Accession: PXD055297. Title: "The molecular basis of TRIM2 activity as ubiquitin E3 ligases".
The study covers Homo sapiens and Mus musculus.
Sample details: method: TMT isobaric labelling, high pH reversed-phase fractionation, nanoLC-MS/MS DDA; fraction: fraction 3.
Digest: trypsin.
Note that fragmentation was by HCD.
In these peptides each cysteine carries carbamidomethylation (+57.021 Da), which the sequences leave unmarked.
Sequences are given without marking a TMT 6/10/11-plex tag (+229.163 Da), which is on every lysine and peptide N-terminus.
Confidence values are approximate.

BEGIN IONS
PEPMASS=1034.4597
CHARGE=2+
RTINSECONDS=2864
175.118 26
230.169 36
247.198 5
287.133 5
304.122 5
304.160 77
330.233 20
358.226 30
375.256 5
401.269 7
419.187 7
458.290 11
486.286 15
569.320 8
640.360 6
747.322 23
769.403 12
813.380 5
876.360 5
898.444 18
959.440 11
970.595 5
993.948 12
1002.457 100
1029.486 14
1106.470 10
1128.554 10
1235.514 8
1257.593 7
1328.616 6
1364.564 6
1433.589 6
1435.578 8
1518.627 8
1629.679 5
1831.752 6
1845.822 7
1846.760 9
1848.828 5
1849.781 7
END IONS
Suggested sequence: QQM[Oxidation]AEEMVEAAGEDER
Probability: 99%
Alternative assignments: nothing close
Explained intensity: 82%
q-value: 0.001
Order taken from the database: M7-V8, A10-E13
Interpreted peaks: y(1) = 175.118; cleaved tag = 230.169; y(2)-NH3 = 287.133; y(2) = 304.160; a(1) = 330.233; b(1) = 358.226; y(3) = 419.187; a(2) = 458.290; b(2) = 486.286; b(3)-CH4SO = 569.320; b(4)-CH4SO = 640.360; y(7) = 747.322; b(5)-CH4SO = 769.403; y(8) = 876.360; b(6)-CH4SO = 898.444; p-CH4SO 2+ = 1002.457; b(7)-CH4SO = 1029.486; y(10) = 1106.470; b(8)-CH4SO = 1128.554; y(11) = 1235.514; b(9)-CH4SO = 1257.593; y(12) = 1364.564; y(13) = 1435.578; y(14)-CH4SO = 1518.627